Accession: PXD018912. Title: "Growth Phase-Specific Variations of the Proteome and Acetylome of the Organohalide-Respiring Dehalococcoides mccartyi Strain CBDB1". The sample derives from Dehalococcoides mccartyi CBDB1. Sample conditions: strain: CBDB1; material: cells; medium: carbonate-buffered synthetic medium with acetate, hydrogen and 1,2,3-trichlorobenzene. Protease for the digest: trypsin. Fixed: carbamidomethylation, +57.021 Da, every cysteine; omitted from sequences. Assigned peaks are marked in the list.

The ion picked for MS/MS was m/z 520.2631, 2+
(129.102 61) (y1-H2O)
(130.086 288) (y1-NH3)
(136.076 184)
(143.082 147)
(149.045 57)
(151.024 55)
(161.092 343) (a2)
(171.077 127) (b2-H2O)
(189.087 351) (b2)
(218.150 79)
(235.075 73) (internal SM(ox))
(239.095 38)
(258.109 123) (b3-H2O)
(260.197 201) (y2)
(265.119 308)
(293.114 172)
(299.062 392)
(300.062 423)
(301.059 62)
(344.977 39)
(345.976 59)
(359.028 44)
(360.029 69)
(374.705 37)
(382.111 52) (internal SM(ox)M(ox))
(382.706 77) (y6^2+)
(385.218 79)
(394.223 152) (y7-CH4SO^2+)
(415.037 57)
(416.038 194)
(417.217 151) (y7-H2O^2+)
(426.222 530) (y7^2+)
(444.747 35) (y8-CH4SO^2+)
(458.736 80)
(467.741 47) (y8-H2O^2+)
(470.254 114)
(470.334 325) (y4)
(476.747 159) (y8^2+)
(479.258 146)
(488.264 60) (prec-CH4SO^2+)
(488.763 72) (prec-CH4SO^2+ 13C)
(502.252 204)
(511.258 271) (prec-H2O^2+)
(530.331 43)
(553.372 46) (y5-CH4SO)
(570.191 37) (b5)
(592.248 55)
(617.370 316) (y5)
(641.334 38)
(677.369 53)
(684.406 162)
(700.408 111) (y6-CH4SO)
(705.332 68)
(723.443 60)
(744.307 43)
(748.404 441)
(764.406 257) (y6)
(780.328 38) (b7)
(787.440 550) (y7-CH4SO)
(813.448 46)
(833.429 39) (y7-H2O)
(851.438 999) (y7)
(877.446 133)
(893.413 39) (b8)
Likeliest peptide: STSM(ox)M(ox)PIIK - confident
Modified residues: oxidation on M4 and oxidation on M5; Monoisotopic mass: 1038.5090 Da; Explained intensity: 59%; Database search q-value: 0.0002; Protein: Tubulin-like protein CetZ (cetZ, A0A916NUN7); Taxon: Dehalococcoides mccartyi; Residues the ladder does not order: P6-I7
Another precursor seems to contribute: YEAM(ox)QAIAK, charge 2, m/z 520.76; its peaks: 218.150 -> y2, 293.114 -> b2, 530.331 -> y5, 677.369 -> y6, 748.404 -> y7, 877.446 -> y8